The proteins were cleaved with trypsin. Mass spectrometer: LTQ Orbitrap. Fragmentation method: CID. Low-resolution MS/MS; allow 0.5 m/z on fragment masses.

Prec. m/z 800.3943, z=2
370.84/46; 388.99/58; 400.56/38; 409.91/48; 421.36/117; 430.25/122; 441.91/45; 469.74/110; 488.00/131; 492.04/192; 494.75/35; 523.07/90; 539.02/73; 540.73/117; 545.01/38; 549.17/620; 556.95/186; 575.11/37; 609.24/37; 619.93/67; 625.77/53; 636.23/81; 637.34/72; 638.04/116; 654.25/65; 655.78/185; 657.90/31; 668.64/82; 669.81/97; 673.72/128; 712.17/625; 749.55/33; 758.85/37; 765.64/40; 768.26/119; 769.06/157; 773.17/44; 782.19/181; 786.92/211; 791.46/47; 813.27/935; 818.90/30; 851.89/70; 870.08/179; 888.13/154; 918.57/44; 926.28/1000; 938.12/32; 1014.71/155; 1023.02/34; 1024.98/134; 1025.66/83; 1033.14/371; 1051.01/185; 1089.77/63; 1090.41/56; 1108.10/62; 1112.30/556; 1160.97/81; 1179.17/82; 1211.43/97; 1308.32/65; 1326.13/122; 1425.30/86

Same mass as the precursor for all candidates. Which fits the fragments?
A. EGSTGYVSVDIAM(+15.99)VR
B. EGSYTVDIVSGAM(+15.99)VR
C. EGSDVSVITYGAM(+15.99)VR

EGSDVSVITYGAM(+15.99)VR (C). b and y ions with a match: 7 for A, 10 for B and 20 for C.

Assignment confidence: 0.99
What each peak is: y8 (926.28), y7 (813.27), y6 (712.17), y5 (549.17), y10 (1112.30), b10-H2O (1033.14), y4 (492.04), b6-H2O (556.95), b9-H2O (870.08), b8-H2O (769.06), b9 (888.13), b5 (488.00), y11 (1211.43), b14 (1425.30), b12 (1179.17), b4 (388.99), b11-H2O (1090.41), b4-H2O (370.84), b6 (575.11)